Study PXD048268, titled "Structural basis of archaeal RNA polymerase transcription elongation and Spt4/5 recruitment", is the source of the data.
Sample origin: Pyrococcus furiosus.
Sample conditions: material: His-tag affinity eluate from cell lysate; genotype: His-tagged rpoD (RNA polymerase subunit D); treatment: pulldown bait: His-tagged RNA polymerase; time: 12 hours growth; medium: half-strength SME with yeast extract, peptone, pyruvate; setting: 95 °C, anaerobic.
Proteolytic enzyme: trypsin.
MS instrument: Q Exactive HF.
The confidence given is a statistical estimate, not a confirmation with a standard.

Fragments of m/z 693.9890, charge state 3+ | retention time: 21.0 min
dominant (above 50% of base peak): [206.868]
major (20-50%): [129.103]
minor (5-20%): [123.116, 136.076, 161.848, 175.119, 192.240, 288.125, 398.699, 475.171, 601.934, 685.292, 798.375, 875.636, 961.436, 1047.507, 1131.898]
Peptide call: KNPSTPM[Oxidation]M[Oxidation]TVYLDEEHR
Certainty: strong
Mass error: +2.4 ppm; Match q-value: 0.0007; Source protein: DNA-directed RNA polymerase subunit Rpo1C (rpo1C, Q8U0M5); Species: Pyrococcus furiosus; Residues the ladder does not order: K1-V10, D13-H16
Peaks accounted for:
ion	m/z
immonium Y	136.08
y1	175.12
y5	685.29
y6	798.38
y7	961.44